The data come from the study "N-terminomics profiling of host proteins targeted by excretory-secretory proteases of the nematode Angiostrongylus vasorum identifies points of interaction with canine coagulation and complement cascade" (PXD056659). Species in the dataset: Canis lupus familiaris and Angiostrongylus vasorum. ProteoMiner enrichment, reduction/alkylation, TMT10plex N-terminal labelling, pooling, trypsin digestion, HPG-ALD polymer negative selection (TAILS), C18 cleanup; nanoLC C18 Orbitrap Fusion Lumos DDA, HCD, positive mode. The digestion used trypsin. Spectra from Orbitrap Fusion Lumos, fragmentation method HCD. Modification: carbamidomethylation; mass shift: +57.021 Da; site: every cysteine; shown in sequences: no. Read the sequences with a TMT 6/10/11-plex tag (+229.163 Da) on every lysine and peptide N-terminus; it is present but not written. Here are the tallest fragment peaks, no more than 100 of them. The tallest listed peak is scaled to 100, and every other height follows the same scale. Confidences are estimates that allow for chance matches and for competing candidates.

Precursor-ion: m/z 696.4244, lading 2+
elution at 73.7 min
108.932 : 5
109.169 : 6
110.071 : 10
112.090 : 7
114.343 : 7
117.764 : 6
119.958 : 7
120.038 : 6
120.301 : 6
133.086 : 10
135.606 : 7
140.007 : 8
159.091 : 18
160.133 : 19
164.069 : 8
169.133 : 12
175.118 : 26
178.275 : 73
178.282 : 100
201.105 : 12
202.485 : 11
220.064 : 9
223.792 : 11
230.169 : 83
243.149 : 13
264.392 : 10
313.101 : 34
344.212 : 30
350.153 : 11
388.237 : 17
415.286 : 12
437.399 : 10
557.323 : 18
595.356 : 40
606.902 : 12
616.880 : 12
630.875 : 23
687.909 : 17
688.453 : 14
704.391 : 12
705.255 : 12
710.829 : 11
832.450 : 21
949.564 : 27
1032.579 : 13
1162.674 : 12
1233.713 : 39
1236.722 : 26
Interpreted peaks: 688.453: y4; 949.564: y6; 344.212: b1; 557.323: b3; 704.391: b4; 832.450: b5; 595.356: b6++; 630.875: b7++; 415.286: a2; 687.909: prec-NH3++; 230.169: whole tag
Candidate: NVNFQKAI (0.99)
Molecular formula: C58[13C]8H108N14[15N]2O16
Theoretical neutral mass: 1390.8338 Da
Precursor mass error: +0.3 ppm
Intensity explained: 32%
Cleavage: one end was not made by the enzyme
Stretches of unproven order: none